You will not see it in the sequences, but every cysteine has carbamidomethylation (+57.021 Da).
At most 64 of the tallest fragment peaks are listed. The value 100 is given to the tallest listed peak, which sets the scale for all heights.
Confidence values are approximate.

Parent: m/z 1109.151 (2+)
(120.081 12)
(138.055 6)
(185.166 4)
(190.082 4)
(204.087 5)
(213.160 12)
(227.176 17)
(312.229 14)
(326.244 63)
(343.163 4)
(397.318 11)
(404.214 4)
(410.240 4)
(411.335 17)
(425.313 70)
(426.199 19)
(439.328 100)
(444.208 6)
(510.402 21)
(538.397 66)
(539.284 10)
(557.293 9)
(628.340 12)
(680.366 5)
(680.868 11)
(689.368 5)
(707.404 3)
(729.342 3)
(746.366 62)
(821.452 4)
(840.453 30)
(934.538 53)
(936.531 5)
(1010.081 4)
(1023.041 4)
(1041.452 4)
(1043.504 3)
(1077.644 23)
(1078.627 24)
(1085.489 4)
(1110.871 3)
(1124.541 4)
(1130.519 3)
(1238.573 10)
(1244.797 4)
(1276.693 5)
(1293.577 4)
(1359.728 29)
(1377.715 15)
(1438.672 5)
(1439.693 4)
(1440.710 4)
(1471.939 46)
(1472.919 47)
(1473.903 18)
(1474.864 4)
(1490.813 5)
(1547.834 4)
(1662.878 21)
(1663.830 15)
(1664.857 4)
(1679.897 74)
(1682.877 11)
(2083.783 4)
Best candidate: LIVLVPPSKPTVNIPSSATIGN
How sure: probable
PTMs: none; Explained intensity: 56%; Bonds covered: 8 of 21; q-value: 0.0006; Neutral mass: 2216.287 Da; Specificity: one end was not made by the enzyme
Matched peaks: y2 (190.082), y4 (404.214), y8 (746.366), y17 (1679.897), y17^2 (840.453), b2 (227.176), b3 (326.244), b4 (439.328), b5 (538.397), b12 (1244.797), y8-17 (729.342), y17-17 (1662.878), a4 (411.335), a5 (510.402), internal IV-28 (185.166), internal IV (213.160), internal VLV (312.229), internal PSSA (343.163), internal PPSK (410.240), internal IVLV (425.313), internal PSSAT (444.208), internal PSSATI (557.293)

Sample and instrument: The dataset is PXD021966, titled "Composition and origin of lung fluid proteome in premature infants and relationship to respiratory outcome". organism=Homo sapiens. Conditions of this sample: material: tracheal aspirate; clinical group: intubated premature infant with lung injury. Digestion was done with trypsin. Fragmentation: HCD; instrument: Q Exactive.